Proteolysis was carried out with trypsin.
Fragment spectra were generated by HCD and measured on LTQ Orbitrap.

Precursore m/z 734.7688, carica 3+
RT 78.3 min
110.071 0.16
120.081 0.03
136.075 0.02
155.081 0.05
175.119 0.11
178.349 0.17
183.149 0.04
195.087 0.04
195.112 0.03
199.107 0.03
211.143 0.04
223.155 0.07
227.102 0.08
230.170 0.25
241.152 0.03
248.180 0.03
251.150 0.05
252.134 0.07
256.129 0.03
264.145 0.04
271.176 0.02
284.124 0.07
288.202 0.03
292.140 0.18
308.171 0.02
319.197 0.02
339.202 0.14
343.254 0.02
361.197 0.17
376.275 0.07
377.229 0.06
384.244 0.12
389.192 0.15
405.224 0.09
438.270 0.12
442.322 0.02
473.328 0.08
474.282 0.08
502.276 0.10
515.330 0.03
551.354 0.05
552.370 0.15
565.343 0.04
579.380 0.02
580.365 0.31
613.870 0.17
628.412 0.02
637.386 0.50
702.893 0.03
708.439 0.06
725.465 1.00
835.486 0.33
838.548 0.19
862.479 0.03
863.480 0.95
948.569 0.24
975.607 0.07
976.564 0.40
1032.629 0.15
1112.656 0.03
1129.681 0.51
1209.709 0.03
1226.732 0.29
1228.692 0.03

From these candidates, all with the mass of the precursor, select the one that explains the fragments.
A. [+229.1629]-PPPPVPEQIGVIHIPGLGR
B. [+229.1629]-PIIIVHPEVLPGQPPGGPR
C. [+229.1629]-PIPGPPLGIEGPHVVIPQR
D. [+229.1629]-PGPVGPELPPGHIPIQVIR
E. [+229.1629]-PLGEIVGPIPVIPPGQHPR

Answer: D ([+229.1629]-PGPVGPELPPGHIPIQVIR).

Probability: 99%
Explained peaks:
110.071: immonium H
155.081: internal-GP
175.119: y1
183.149: internal-LP-CO
195.087: internal-GH
195.112: internal-PP
199.107: internal-PE-CO
211.143: internal-LP
223.155: internal-HI-CO
227.102: internal-PE
230.170: intact tag
251.150: internal-HI
252.134: internal-PPG
271.176: y2-NH3
284.124: internal-GPE
288.202: y2
292.140: internal-PGH
308.171: internal-GHI
339.202: internal-PIQ
384.244: b2
389.192: internal-PPGH
405.224: internal-PGHI
438.270: internal-PIQV
502.276: internal-PPGHI
515.330: y4
551.354: internal-PIQVI
552.370: a4
565.343: y10^2+
580.365: b4
613.870: y11^2+
628.412: y5
637.386: b5
708.439: y6-NH3
725.465: y6
835.486: b15-H2O^2+
838.548: y7
863.480: b7
948.569: a8
975.607: y8
976.564: b8
1032.629: y9
1112.656: y10-NH3
1129.681: y10
1209.709: y11-NH3
1226.732: y11